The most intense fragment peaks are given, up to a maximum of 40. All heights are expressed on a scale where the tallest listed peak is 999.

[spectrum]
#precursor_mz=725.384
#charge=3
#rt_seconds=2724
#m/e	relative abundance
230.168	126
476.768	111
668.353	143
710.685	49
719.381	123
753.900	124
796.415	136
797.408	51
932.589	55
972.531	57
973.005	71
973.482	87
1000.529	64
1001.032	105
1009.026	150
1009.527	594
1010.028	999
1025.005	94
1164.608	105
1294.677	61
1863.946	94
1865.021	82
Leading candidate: [+304.2071]-TFDQLTPDESK[+304.2071]ER [0.90]
PTMs: a TMTpro tag on the N-terminus and a TMTpro tag on K11
Calculated mass: 2173.1512 Da
Bonds covered: 5 of 12
Protein: Reticulocalbin-1 (RCN1, Q15293)
Measured neutral mass: 2173.130 Da
Peak identities: [(476.768, "y(5)^2"), (668.353, "b(3)"), (719.381, "parent-H2O^3"), (753.900, "y(10)^2"), (796.415, "b(4)"), (1000.529, "b(12)^2"), (1001.032, "b(12)^2 iso1"), (1164.608, "y(7)")]

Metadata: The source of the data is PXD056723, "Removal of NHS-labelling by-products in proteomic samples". The study covers Homo sapiens and Bos taurus. Recorded for this sample: strain: Expi293; material: cell line tryptic peptides; treatment: Tris quench. Protein digestion was performed with trypsin. Run on Orbitrap Ascend, fragmented with HCD.